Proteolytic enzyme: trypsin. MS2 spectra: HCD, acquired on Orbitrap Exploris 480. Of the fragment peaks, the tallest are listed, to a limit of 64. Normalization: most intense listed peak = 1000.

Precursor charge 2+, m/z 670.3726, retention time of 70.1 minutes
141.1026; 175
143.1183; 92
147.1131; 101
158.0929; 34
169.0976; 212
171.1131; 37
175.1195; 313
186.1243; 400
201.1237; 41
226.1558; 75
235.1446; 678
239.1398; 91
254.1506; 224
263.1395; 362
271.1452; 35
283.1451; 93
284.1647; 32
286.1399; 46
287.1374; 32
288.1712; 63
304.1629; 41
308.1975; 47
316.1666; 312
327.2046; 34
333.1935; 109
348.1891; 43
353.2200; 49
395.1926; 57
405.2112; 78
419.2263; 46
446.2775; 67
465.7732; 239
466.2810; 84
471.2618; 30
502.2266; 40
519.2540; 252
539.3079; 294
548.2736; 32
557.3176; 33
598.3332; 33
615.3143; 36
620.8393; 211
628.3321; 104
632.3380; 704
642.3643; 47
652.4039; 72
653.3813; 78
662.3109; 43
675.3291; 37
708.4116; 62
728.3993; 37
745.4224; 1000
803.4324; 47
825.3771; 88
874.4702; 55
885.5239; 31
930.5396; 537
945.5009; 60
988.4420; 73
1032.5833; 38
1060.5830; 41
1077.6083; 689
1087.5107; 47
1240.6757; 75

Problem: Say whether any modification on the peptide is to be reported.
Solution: Yes, it is modified: carbamidomethylation on K4.

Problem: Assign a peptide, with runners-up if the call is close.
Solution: VYFK(+57.02)ILNTER (confidence 0.90)

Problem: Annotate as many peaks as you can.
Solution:
  175.1195 y1
  304.1629 y2
  405.2112 y3
  519.2540 y4
  632.3380 y5
  745.4224 y6
  930.5396 y7
  465.7732 y7(2+)
  1077.6083 y8
  539.3079 y8(2+)
  1240.6757 y9
  620.8393 y9(2+)
  263.1395 b2
  708.4116 b5
  158.0929 y1-17
  287.1374 y2-17
  502.2266 y4-17
  615.3143 y5-17
  728.3993 y6-17
  1060.5830 y8-17
  235.1446 a2
  333.1935 internal-FK(+57.02)
  446.2775 internal-FK(+57.02)I

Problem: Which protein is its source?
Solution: Low molecular mass lipoprotein 3 (LP3, Q00802), residues 157 to 166; the same sequence is also encoded elsewhere (other genes: 6).

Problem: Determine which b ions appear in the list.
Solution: b2 and b5.